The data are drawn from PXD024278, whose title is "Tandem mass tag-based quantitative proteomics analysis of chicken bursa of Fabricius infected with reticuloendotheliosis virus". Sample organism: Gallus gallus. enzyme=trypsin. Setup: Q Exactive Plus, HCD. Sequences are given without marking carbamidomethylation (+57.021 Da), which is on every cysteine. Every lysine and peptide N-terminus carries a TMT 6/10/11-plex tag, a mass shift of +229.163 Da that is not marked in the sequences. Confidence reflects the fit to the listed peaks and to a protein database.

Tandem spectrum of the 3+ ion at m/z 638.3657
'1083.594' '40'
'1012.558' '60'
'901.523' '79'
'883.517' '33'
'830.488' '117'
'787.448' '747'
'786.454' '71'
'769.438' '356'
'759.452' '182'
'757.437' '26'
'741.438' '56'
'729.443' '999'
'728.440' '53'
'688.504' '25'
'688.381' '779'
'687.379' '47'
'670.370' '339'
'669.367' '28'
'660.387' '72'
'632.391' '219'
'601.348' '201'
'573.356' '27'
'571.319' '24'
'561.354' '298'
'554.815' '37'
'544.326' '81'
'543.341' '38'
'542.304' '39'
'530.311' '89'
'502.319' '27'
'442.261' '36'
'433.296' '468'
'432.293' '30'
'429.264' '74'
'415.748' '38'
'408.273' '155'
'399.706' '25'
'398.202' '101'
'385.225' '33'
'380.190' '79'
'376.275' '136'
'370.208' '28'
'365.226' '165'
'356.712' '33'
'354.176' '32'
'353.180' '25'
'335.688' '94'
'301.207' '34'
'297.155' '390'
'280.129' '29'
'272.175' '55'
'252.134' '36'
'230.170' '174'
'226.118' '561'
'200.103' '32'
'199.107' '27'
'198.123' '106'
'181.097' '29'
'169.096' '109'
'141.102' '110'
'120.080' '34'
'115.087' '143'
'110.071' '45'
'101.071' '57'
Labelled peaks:
y5: 729.443
b5: 688.381
b6: 787.448
internal PQ: 226.118
y2: 433.296
internal PQA: 297.155
b6-H2O: 769.438
b5-H2O: 670.370
y3: 561.354
y4: 632.391
b4: 601.348
a6: 759.452
whole tag: 230.170
y5++: 365.226
y1: 376.275
y6: 830.488
internal PA-CO: 141.102
internal PA: 169.096
internal PQ-CO: 198.123
internal PQAT: 398.202
b3: 530.311
y3-NH3: 544.326
y7: 901.523
b2: 429.264
a5: 660.387
b8: 1012.558
Imm-Q: 101.071
b9: 1083.594
y3-H2O: 543.341
y6++: 415.748
y9-H2O++: 554.815
y7-H2O++: 442.261
b1: 301.207
y7-H2O: 883.517
y5-NH3++: 356.712
internal QA: 200.103
internal PAQG: 354.176
internal TP-H2O: 181.097
internal TP: 199.107
a4: 573.356
a3: 502.319
Possible identities:
1) AQTASVPQATPAQGK - confident
Formula: C77[13C]8H143N21[15N]2O26
Matched intensity: 86%
Protein: Fibronectin (FN1, P11722)
Residues: 37-51
Neutral mass: 1912.075 Da
Termini: one end was not made by the enzyme
Residues whose order the peaks leave open: P7-Q8